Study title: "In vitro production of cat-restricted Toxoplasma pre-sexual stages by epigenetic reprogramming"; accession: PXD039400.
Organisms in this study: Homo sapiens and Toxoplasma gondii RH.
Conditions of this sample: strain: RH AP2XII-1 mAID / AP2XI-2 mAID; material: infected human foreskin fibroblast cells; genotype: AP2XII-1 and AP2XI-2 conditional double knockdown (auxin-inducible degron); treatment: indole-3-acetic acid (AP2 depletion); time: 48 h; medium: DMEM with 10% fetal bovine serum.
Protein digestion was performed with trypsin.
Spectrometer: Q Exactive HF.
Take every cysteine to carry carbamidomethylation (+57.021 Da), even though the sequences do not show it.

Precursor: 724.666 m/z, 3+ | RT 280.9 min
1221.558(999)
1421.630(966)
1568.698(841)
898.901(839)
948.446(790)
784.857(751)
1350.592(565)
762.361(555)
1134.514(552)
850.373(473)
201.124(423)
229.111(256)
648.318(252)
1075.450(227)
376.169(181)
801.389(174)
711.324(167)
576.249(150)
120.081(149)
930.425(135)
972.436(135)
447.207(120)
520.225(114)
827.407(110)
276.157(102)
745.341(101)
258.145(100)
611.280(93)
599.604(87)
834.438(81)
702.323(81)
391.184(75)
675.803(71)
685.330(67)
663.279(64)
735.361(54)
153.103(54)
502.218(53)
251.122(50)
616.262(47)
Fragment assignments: 276.16 [y2], 391.18 [y3], 520.23 [y4], 648.32 [y5], 762.36 [y6], 948.45 [y7], 1134.51 [y8], 1221.56 [y9], 611.28 [y9²⁺], 1350.59 [y10], 675.80 [y10²⁺], 1421.63 [y11], 711.32 [y11²⁺], 1568.70 [y12], 784.86 [y12²⁺], 850.37 [y13²⁺], 898.90 [y14²⁺], 599.60 [y14³⁺], 972.44 [y15²⁺], 258.15 [y2-H2O], 502.22 [y4-H2O], 745.34 [y6-NH3], 930.43 [y7-H2O], 702.32 [y11-H2O²⁺], 201.12 [a2], 376.17 [int(FPM)], 447.21 [int(PMFA)], 576.25 [int(PMFAE)], 663.28 [int(PMFAES)], 120.08 [Imm-F]
Putative peptide: DIFPMFAESWWNKEDEK - 99%
Mods: none
Calculated monoisotopic mass: 2170.9670 Da
Share of listed intensity explained: 90%
Bond coverage: 14 of 16
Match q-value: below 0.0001
Protein: SAG-related sequence protein SRS40D (BN1205_065640, V4ZJH8)
Residues: 285-301
Neutral mass: 2170.976 Da